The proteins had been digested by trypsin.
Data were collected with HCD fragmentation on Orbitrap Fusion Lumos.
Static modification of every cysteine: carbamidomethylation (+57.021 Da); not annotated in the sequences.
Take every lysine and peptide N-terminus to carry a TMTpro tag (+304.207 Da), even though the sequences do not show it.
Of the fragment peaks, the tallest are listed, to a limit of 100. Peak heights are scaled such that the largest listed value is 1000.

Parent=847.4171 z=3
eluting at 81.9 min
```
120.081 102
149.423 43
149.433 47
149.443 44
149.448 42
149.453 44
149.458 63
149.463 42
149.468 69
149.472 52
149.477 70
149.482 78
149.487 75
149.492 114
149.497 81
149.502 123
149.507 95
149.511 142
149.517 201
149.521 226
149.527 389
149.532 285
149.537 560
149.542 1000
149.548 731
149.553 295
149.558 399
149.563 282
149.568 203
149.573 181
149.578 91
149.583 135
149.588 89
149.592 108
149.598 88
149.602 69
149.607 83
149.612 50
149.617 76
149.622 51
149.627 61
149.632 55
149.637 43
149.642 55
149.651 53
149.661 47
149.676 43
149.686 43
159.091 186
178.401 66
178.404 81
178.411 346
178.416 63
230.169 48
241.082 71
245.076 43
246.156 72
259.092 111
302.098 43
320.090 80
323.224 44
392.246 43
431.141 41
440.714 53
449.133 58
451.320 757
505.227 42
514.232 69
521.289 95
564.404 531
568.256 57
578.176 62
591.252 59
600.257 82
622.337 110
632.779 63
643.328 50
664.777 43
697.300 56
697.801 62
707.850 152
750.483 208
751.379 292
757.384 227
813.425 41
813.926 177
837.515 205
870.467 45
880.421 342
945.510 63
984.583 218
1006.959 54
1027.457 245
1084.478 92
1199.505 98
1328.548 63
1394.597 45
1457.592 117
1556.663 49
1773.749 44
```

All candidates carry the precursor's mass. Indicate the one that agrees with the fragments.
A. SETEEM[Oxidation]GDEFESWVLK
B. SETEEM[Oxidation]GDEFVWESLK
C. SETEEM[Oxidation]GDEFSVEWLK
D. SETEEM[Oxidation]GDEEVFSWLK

D
The number of matched b and y ions is 12 for A, 12 for B, 13 for C and 16 for D.

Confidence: very high
What each peak is:
m/z 120.08: immonium F
m/z 159.09: immonium W
m/z 302.10: int(GDE)
m/z 320.09: int(M[Oxidation]GD)
m/z 392.25: b1+
m/z 431.14: int(GDEE)
m/z 449.13: int(EM[Oxidation]GD)
m/z 451.32: y1+
m/z 505.23: int(EEVF)
m/z 521.29: b2+
m/z 564.40: y2+
m/z 622.34: b3+
m/z 750.48: y3+
m/z 751.38: b4+
m/z 837.52: y4+
m/z 880.42: b5+
m/z 984.58: y5+
m/z 1027.46: b6+
m/z 1084.48: b7+
m/z 1199.51: b8+
m/z 1328.55: b9+
m/z 1457.59: b10+
m/z 1556.66: b11+